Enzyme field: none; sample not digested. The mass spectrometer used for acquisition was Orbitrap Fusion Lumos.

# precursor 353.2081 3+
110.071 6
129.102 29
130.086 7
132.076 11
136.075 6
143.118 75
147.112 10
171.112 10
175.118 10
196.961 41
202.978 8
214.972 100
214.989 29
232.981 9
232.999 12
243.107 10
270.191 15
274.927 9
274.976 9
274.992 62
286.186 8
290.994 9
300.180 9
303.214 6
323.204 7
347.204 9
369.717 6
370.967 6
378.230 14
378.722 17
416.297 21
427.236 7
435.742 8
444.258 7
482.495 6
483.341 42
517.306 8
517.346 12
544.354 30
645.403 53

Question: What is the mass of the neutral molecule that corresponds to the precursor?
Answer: From (m/z − 1.00728) × 3 we get 1056.602 Da.

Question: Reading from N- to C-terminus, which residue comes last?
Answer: K (lysine).

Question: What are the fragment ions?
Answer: 147.112 is y1+ | 303.214 is y2+ | 416.297 is y3+ | 544.354 is y4+ | 645.403 is y5+ | 323.204 is y5++ | 444.258 is y7++ | 171.112 is b2+ | 129.102 is y1-H2O+ | 130.086 is y1-NH3+ | 286.186 is y2-NH3+ | 378.230 is y6-H2O++ | 378.722 is y6-NH3++ | 435.742 is y7-NH3++ | 143.118 is a2+ | 347.204 is prec-H2O+++

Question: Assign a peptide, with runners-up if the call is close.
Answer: GLNQTQLRK, very high

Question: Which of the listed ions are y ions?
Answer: y1, y2, y3, y4, y5 and y7.

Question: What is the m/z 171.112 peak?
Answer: What appears at m/z 171.112 is b2+, namely the first 2 residues (GL), charge 1+.

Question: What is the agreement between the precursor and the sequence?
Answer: Compared with the calculated m/z (353.2086), the error amounts to -1.4 ppm.